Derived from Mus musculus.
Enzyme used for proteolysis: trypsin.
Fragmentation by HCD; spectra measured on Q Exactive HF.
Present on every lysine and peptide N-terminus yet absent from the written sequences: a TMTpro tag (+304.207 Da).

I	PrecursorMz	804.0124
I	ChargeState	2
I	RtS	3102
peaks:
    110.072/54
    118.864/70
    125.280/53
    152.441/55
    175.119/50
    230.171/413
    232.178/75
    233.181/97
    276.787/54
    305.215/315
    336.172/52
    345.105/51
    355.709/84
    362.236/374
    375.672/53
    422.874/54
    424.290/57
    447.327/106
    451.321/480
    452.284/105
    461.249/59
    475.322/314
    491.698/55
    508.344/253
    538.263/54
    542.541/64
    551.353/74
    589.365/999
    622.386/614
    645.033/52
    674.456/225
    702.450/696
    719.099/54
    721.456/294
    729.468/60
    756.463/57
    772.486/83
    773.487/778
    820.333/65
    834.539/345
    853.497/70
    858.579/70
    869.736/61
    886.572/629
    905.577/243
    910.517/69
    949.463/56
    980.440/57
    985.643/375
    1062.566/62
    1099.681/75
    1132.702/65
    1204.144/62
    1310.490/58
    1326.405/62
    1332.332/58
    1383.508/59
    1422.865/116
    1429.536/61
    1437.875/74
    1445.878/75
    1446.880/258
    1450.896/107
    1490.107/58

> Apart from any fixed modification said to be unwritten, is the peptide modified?
No reportable modification.

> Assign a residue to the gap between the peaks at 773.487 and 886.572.
The gap comes to 113.085. The residue that fits is leucine or isoleucine (L/I), residue mass 113.084.

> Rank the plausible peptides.
- GINIALVNGK (99%)

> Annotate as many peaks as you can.
451.321 (y1), 508.344 (y2), 622.386 (y3), 721.456 (y4), 834.539 (y5), 905.577 (y6), 1132.702 (y8), 362.236 (b1), 475.322 (b2), 589.365 (b3), 702.450 (b4), 773.487 (b5), 886.572 (b6), 985.643 (b7), 1099.681 (b8), 756.463 (b5-NH3), 447.327 (a2), 674.456 (a4), 858.579 (a6), 305.215 (cleaved tag)

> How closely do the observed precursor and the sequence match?
Against the calculated m/z of 804.0104, the error is +2.4 ppm.

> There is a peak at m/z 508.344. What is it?
The signal at m/z 508.344 corresponds to y2, namely the last 2 residues (GK), charge 1+.

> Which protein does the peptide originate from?
Protein FAM3C (Fam3c, Q91VU0), residues 103 to 112.